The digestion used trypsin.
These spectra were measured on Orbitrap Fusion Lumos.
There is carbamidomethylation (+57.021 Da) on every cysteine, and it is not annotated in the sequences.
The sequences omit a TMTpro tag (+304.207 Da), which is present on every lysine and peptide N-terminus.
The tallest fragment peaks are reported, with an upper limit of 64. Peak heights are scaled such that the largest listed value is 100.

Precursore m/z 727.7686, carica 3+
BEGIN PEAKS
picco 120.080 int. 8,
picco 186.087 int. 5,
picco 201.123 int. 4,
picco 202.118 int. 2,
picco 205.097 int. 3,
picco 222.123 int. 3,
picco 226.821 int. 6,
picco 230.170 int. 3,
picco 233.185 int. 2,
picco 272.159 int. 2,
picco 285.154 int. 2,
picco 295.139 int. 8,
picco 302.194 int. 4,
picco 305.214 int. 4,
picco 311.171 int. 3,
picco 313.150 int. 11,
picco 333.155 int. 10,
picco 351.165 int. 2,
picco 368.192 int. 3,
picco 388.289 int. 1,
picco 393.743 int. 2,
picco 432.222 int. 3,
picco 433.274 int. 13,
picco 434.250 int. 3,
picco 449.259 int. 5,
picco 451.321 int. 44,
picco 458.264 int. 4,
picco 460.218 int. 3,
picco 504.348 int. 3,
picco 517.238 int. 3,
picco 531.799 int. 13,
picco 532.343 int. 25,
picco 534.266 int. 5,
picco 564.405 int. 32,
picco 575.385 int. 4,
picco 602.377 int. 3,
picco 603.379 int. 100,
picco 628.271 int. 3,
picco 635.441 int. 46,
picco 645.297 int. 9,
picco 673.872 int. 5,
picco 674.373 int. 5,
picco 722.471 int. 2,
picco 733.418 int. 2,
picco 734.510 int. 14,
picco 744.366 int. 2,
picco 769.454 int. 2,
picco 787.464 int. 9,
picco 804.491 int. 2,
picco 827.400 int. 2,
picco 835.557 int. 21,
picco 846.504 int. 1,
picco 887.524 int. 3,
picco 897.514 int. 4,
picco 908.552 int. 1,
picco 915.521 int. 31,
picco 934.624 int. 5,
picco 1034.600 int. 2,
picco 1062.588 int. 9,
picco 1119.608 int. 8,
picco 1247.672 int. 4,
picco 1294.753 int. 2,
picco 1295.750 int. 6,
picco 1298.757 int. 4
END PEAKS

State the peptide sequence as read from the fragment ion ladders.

Taking the precursor at m/z 727.7686 with its charge of 3+, we get a neutral mass of 2180.284 Da.

Series: y; read from: C-terminus; start: water plus a proton (19.018):
y1 451.321: +432.303 = K(+304.21)
y2 564.405: +113.084 = L/I
y3 635.441: +71.036 = A
y4 734.510: +99.069 = V
y5 835.557: +101.047 = T
y6 934.624: +99.067 = V
Remaining mass between the last y ion and MH+: 1246.67 = a gap of unknown composition

Beginning at a proton (1.007), read the b ions from the N-terminus:
b1 433.274: +432.267 = Q with the terminal +304.21
b2 532.343: +99.069 = V
b3 603.379: +71.036 = A
b5 787.464: +184.085 = a gap that could be P + S
b6 915.521: +128.057 = Q
b7 1062.588: +147.067 = F
b8 1119.608: +57.020 = G
b9 1247.672: +128.064 = Q

These steps get as far as QVA[184.085 Da]QFGQVTVALK, leaving the gaps open. L = Leu or Ile.

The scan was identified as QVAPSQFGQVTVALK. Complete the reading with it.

- PS: calculated 184.085, observed 184.085
Calculated mass 2180.281 Da; observed 2180.284 Da.

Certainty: 99%
Annotated peaks: b3 = 603.379 | y3 = 635.441 | y1 = 451.321 | y2 = 564.405 | b6 = 915.521 | b2 = 532.343 | y5 = 835.557 | y4 = 734.510 | b1 = 433.274 | internal PSQ = 313.150 | internal QFG = 333.155 | b5 = 787.464 | b7 = 1062.588 | internal PSQFGQ = 645.297 | b8 = 1119.608 | imm. F = 120.080 | internal PSQ-H2O = 295.139 | internal GQ = 186.087 | y6 = 934.624 | b9 = 1247.672 | a3 = 575.385 | b6-H2O = 897.514 | intact tag = 305.214 | internal VT = 201.123 | internal PSQFG = 517.238 | internal PSQF = 460.218 | a2 = 504.348 | internal FGQV = 432.222 | a6 = 887.524 | internal FG = 205.097 | b5-H2O = 769.454 | a7 = 1034.600 | internal TVA = 272.159 | internal GQV = 285.154
Looks chimeric with: ELWLTGK, charge 2, m/z 727.95; its peaks: y4 = 722.471 | b3 = 733.418 | b4 = 846.504 | y5 = 908.552